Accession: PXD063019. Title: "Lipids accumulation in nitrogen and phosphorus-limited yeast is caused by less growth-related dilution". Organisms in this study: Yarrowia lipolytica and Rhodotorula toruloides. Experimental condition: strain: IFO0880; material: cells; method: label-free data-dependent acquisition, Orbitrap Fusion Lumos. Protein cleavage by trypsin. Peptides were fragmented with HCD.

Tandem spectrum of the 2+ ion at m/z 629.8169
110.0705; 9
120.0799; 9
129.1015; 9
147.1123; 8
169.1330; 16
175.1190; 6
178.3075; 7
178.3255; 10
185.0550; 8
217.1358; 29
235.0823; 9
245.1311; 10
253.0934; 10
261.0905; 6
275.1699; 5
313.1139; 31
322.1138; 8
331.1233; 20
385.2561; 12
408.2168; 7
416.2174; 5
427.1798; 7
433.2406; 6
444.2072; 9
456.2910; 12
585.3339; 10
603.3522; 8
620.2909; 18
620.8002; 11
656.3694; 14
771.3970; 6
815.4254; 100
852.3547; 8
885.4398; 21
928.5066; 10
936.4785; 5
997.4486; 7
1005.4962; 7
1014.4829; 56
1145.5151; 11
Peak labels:
y1-H2O+	129.1015
y1+	147.1123
b2-H2O+	185.0550
y2+	275.1699
b3-H2O+	313.1139
b3+	331.1233
y8++	408.2168
y4-NH3+	416.2174
b4-NH3+	427.1798
y4+	433.2406
b4+	444.2072
y6-H2O+	585.3339
y6+	603.3522
y8+	815.4254
y9+	928.5066
Peptide candidates: {"DSQLPDAVASQK": "99%"}
Elemental formula: C52H87N15O21; Monoisotopic mass: 1257.6201 Da; Precursor error: -0.7 ppm; Bonds covered: 6 of 11; Stretches of unproven order: D1-Q3, P5-D6, A7-V8, A9-S10
Likely also present: IMENDAEAPIR, charge 2, m/z 629.81; its peaks: y1+ 175.1190, b2+ 245.1311, y3+ 385.2561, y4+ 456.2910, y6+ 656.3694, y7+ 771.3970, y8+ 885.4398, y9+ 1014.4829, y10+ 1145.5151